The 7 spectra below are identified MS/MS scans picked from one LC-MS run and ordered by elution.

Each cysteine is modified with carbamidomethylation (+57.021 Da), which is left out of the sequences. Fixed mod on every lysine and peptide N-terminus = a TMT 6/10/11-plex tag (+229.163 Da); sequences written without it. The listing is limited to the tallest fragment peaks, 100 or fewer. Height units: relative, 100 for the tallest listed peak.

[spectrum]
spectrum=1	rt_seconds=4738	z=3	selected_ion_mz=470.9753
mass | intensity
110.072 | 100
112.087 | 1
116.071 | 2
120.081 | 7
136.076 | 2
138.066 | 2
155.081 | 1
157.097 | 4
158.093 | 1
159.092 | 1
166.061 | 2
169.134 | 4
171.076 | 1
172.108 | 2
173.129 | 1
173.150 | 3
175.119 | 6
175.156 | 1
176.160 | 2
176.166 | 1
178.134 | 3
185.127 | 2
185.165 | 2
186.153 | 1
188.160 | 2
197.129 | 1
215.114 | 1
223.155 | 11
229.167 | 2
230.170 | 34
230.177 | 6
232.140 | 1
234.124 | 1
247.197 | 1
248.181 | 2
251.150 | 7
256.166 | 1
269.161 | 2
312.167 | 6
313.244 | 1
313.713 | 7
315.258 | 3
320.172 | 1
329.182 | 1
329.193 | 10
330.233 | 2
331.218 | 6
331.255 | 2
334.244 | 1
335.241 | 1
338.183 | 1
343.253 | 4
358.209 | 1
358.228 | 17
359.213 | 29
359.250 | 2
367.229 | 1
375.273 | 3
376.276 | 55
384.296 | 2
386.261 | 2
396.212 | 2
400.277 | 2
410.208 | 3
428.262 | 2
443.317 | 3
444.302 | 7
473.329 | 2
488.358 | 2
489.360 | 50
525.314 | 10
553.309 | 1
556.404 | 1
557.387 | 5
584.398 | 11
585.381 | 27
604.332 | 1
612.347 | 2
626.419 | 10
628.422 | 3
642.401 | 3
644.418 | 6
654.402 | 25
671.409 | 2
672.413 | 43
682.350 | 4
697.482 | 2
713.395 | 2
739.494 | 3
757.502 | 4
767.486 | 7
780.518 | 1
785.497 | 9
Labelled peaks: 110.072 = imm H | 376.276 = y1 | 489.360 = y2 | 672.413 = b4 | 230.170 = whole tag | 359.213 = b1 | 585.381 = b3 | 654.402 = b4-18 | 223.155 = int. LH-28 | 626.419 = y3 | 785.497 = b5 | 444.302 = a2 | 767.486 = b5-18 | 251.150 = int. LH | 313.713 = y3(2+) | 644.418 = a4 | 331.218 = a1 | 557.387 = a3 | 757.502 = a5 | 359.250 = y1-17 | 338.183 = int. SLH | 320.172 = int. SLH-18
Peptide: ELISLHIK, probability 0.99
PTMs: only the fixed ones
Backbone bonds with an ion: 6 of 7
Protein: Inositol polyphosphate 4-phosphatase type II (INPP4B, O15327)
Species: Homo sapiens
Precursor neutral mass: 1409.904 Da

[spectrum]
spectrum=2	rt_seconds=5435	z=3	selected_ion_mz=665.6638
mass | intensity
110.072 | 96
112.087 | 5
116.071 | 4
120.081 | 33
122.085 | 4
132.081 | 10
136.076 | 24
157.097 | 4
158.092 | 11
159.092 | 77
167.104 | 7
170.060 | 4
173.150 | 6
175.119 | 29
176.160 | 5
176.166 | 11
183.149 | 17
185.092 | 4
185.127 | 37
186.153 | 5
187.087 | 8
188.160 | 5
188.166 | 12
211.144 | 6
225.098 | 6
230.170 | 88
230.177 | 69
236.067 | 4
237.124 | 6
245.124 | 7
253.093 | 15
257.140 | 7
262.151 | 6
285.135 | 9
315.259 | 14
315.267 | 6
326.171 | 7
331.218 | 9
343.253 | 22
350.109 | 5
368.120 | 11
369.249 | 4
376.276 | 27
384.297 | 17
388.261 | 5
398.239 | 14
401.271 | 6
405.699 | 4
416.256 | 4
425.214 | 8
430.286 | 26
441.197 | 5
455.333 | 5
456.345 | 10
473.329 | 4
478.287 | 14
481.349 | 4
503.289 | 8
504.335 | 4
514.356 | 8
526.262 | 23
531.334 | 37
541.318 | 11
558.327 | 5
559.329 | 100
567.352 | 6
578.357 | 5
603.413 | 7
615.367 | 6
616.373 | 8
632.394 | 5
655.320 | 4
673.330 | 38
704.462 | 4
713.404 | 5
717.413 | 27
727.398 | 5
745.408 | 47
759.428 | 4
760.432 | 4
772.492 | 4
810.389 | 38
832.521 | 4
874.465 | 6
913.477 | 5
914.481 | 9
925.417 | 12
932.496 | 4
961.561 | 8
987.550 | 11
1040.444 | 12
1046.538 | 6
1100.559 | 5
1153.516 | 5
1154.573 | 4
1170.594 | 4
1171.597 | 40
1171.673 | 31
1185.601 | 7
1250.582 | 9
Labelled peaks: 559.329 = b3 | 110.072 = imm H | 230.170 = whole tag | 159.092 = imm W | 745.408 = b4 | 810.389 = y6 | 673.330 = y5 | 531.334 = a3 | 120.081 = imm F | 175.119 = y1 | 717.413 = a4 | 430.286 = b2 | 136.076 = imm Y | 526.262 = y4 | 343.253 = b1 | 183.149 = int. PI-28 | 253.093 = int. DH | 315.259 = a1 | 1040.444 = y8 | 925.417 = y7 | 368.120 = int. DDH | 541.318 = b3-18 | 158.092 = y1-17 | 285.135 = int. HF | 1250.582 = y10 | 425.214 = y3 | 245.124 = y2-17 | 257.140 = int. HF-28 | 326.171 = int. PID | 1185.601 = b8 | 262.151 = y2 | 211.144 = int. PI | 225.098 = int. DH-28 | 112.087 = imm R-17 | 727.398 = b4-18 | 441.197 = int. PIDD | 655.320 = y5-18 | 405.699 = y6(2+)
Peptide: ISEWPIDDHFTYSR, probability 0.99
PTMs: only the fixed ones
Backbone bonds with an ion: 12 of 13
Protein: Lymphocyte antigen 75 (LY75, O60449)
Species: Homo sapiens
Precursor neutral mass: 1993.970 Da

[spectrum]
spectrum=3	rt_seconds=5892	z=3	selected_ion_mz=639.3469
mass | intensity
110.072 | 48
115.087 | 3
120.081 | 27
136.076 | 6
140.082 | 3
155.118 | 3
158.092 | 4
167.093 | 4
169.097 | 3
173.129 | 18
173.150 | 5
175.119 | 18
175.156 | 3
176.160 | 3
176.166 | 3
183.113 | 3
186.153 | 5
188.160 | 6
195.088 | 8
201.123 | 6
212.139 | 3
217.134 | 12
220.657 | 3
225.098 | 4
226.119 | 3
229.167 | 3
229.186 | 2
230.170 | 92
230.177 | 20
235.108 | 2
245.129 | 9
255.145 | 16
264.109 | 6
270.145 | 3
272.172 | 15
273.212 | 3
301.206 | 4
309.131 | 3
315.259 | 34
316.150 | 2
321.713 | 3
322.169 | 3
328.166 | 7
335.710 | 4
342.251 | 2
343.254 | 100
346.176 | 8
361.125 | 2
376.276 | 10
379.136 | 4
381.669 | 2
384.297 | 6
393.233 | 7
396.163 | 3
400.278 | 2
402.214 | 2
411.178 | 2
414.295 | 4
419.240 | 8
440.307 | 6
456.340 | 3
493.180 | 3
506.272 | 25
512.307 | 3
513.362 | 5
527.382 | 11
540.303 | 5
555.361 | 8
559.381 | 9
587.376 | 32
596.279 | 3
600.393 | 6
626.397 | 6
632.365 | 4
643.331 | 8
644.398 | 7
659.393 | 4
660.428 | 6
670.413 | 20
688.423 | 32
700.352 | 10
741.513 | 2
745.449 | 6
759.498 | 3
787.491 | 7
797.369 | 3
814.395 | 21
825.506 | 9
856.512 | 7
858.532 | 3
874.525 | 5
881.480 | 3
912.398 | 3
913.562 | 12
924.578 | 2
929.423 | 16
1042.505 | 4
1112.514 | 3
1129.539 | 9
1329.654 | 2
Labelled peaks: 343.254 = b1 | 230.170 = whole tag | 110.072 = imm H | 315.259 = a1 | 587.376 = b3 | 688.423 = b4 | 120.081 = imm F | 506.272 = y4 | 814.395 = y7 | 670.413 = b4-18 | 173.129 = int. TV-28 | 175.119 = y1 | 929.423 = y8 | 255.145 = y2-17 | 272.172 = y2 | 700.352 = y6 | 1129.539 = y10 | 559.381 = a3 | 245.129 = y4-17(2+) | 419.240 = y3 | 643.331 = y5 | 195.088 = int. GH | 346.176 = int. PFT | 328.166 = int. PFT-18 | 856.512 = b6-18 | 787.491 = b5 | 660.428 = a4 | 201.123 = int. TV | 440.307 = b2 | 874.525 = b6 | 225.098 = int. HS | 1042.505 = y9 | 158.092 = y1-17 | 167.093 = int. GH-28 | 183.113 = int. TV-18 | 396.163 = int. NGHS | 759.498 = a5 | 912.398 = y8-17 | 322.169 = y5(2+) | 1112.514 = y10-17 | 797.369 = y7-17 | 309.131 = int. NGH | 402.214 = y3-17 | 1329.654 = y12 | 235.108 = int. SF | 316.150 = int. SLD
Peptide: IPFTVSLDNGHSFPR, probability 0.99
PTMs: only the fixed ones
Backbone bonds with an ion: 14 of 14
Protein: Sushi domain-containing protein 2 (SUSD2, Q9UGT4)
Species: Homo sapiens
Precursor neutral mass: 1915.019 Da

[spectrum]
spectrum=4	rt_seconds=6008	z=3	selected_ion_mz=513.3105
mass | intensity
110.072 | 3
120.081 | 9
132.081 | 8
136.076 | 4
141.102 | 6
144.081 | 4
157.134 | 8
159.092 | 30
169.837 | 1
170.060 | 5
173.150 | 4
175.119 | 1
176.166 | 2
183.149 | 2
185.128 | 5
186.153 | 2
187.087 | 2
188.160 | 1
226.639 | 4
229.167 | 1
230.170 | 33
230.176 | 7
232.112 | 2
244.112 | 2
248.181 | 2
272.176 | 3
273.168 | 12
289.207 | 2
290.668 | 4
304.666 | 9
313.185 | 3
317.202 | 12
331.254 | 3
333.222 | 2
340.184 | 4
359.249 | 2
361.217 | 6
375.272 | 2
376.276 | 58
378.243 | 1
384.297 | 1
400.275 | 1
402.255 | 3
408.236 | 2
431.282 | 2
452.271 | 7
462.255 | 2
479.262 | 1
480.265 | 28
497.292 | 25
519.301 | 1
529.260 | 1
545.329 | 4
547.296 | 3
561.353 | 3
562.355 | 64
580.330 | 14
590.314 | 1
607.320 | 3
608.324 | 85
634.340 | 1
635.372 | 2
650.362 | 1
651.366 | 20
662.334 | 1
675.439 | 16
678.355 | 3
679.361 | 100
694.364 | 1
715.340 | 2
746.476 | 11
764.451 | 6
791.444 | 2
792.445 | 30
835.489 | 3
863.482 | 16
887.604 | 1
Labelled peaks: 679.361 = b4 | 608.324 = b3 | 562.355 = y2 | 376.276 = y1 | 230.170 = whole tag | 792.445 = b5 | 159.092 = imm W | 480.265 = b2 | 651.366 = a4 | 863.482 = b6 | 675.439 = y3 | 580.330 = a3 | 317.202 = b1 | 273.168 = y2-17(2+) | 746.476 = y4 | 157.134 = int. AL-28 | 452.271 = a2 | 764.451 = a5 | 185.128 = int. AL | 545.329 = y2-17 | 136.076 = imm Y | 835.489 = a6 | 313.185 = int. QAL | 289.207 = a1 | 359.249 = y1-17 | 462.255 = b2-18 | 590.314 = b3-18 | 662.334 = b4-17
Peptide: SYQALALWK, probability 0.99
PTMs: only the fixed ones
Backbone bonds with an ion: 8 of 8
Protein: Nuclear pore complex protein Nup155 (NUP155, O75694)
Species: Homo sapiens
Precursor neutral mass: 1536.910 Da

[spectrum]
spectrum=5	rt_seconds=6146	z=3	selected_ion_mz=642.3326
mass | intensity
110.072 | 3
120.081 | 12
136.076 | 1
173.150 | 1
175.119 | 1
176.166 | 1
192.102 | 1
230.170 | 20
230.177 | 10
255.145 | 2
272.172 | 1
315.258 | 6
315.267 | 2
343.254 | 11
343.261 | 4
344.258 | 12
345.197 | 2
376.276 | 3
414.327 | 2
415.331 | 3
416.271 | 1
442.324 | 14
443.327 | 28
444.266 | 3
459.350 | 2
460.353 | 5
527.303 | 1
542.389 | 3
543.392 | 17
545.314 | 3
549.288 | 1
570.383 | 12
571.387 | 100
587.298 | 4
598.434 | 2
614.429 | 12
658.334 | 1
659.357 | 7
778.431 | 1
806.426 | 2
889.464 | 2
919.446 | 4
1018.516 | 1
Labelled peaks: 230.170 = whole tag | 120.081 = imm F | 659.357 = b4 | 919.446 = y9 | 587.298 = y5 | 444.266 = b2 | 545.314 = b3 | 345.197 = b1 | 806.426 = b5 | 889.464 = b6-18 | 255.145 = y2-17 | 658.334 = y6 | 778.431 = a5 | 175.119 = y1 | 527.303 = b3-18 | 272.172 = y2 | 1018.516 = y10 | 416.271 = a2
Peptide: DVTNFTVGGFAPMSPR, probability 0.90
PTMs: only the fixed ones
Backbone bonds with an ion: 11 of 15
Protein: Transcription elongation factor SPT5 (SUPT5H, O00267)
Species: Homo sapiens
Precursor neutral mass: 1923.976 Da

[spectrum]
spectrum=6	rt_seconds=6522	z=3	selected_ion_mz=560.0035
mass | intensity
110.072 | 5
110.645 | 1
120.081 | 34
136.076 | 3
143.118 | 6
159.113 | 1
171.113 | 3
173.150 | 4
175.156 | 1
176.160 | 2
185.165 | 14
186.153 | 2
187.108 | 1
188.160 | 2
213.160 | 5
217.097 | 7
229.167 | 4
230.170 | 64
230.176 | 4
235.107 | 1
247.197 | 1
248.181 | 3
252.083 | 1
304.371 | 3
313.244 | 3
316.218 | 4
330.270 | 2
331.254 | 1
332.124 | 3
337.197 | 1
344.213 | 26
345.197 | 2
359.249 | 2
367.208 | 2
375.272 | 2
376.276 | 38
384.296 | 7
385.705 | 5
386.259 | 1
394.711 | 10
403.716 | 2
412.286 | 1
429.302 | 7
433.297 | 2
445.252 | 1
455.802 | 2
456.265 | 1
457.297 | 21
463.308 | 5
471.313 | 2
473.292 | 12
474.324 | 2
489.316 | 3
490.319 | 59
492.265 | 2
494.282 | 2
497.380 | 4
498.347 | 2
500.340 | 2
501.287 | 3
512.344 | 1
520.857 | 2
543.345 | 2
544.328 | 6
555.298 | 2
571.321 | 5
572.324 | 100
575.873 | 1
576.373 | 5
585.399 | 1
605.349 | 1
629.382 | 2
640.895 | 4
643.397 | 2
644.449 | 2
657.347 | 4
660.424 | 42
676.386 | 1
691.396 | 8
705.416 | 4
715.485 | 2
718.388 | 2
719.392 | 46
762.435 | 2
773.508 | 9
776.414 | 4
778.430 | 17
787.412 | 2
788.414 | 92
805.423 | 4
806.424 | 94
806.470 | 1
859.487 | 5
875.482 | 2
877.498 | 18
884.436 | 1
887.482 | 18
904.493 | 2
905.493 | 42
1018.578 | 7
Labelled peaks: 572.324 = b3 | 806.424 = b5 | 788.414 = b5-18 | 230.170 = whole tag | 490.319 = y2 | 719.392 = b4 | 660.424 = y4 | 905.493 = b6 | 376.276 = y1 | 120.081 = imm F | 344.213 = b1 | 457.297 = b2 | 887.482 = b6-18 | 877.498 = a6 | 778.430 = a5 | 185.165 = int. VI-28 | 473.292 = y2-17 | 773.508 = y5 | 691.396 = a4 | 217.097 = int. FS-18 | 1018.578 = b7 | 429.302 = a2 | 544.328 = a3 | 143.118 = int. VA-28 | 213.160 = int. VI | 316.218 = a1 | 171.113 = int. VA | 643.397 = y4-17 | 543.345 = y3-18 | 555.298 = b3-17 | 359.249 = y1-17 | 159.113 = int. SV-28 | 235.107 = int. FS | 187.108 = int. SV
Peptide: NLDFSVIVANK, probability 0.99
PTMs: only the fixed ones
Backbone bonds with an ion: 9 of 10
Protein: Desmoglein-2 (DSG2, Q14126)
Species: Homo sapiens
Precursor neutral mass: 1676.989 Da

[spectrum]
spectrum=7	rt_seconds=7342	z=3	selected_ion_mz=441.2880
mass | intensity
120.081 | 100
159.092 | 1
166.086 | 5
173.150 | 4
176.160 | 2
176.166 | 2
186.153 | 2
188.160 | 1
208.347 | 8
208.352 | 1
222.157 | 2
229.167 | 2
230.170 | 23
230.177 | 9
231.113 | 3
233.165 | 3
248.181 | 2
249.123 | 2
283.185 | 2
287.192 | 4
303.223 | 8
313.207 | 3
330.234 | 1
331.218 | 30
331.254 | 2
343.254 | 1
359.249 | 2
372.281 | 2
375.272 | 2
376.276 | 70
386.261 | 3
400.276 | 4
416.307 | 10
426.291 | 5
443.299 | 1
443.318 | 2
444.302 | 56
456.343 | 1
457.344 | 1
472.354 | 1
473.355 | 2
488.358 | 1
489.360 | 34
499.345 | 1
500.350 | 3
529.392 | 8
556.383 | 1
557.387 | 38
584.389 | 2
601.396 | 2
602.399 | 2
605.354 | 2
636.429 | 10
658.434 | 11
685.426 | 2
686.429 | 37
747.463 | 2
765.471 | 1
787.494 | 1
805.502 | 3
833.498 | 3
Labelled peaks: 120.081 = imm F | 376.276 = y1 | 444.302 = b2 | 557.387 = b3 | 686.429 = b4 | 489.360 = y2 | 331.218 = b1 | 230.170 = whole tag | 658.434 = a4 | 636.429 = y3 | 416.307 = a2 | 303.223 = a1 | 529.392 = a3 | 426.291 = b2-18 | 833.498 = b5 | 805.502 = a5 | 747.463 = y4-18 | 359.249 = y1-17 | 765.471 = y4
Peptide: TLLEFLK, probability 0.99
PTMs: only the fixed ones
Backbone bonds with an ion: 6 of 6
Protein: Translation initiation factor eIF2B subunit alpha (EIF2B1, Q14232)
Species: Homo sapiens
Precursor neutral mass: 1320.842 Da

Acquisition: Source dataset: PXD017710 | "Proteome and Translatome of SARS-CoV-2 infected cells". Source organism: Homo sapiens. Proteins were cut into peptides with trypsin. MS/MS on Q Exactive HF, fragmentation by HCD.